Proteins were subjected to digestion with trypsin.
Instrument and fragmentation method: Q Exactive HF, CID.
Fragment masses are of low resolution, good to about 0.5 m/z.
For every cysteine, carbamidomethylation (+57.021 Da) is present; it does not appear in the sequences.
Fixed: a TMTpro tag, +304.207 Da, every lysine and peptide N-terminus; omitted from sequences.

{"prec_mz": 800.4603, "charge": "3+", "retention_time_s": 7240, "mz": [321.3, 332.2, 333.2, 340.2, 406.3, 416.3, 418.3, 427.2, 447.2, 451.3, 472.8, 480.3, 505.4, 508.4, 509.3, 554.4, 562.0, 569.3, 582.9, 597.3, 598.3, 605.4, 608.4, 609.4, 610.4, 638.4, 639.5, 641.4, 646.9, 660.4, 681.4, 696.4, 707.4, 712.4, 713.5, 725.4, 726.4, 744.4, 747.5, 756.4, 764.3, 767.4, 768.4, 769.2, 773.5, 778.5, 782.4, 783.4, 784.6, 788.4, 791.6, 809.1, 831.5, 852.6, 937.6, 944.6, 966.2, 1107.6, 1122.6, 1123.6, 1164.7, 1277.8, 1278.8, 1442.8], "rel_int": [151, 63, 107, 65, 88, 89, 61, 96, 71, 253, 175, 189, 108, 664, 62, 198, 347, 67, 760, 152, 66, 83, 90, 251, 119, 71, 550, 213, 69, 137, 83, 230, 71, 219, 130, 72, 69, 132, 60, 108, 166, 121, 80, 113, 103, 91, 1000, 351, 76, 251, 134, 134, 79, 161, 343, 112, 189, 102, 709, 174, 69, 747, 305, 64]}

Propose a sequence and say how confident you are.
SLPSAALYGIPEISSTGK
Match confidence: 99%
Runners-up: none

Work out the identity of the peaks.
416.3 b6^2+; 451.3 y1; 472.8 b7^2+; 505.4 b2; 508.4 y2; 509.3 y2 isotope; 554.4 b8^2+; 562.0 y8^2+; 582.9 b9^2+; 609.4 y3; 610.4 y3 isotope; 639.5 b10^2+; 646.9 y10^2+; 696.4 y4; 809.1 b13^2+; 831.5 b6; 852.6 b14^2+; 937.6 b16-18^2+; 944.6 b7; 966.2 b17-18^2+; 1107.6 b8; 1122.6 y8; 1123.6 y8 isotope; 1164.7 b9; 1277.8 b10; 1278.8 b10 isotope

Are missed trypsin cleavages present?
Count: 0.

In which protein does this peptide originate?
Zinc finger protein 608 (ZNF608, Q9ULD9), residues 118 to 135.

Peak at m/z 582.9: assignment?
m/z 582.9: b9^2+, the first 9 residues (SLPSAALYG), charge 2+.

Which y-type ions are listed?
y1, y2, y3, y4, y8 and y10.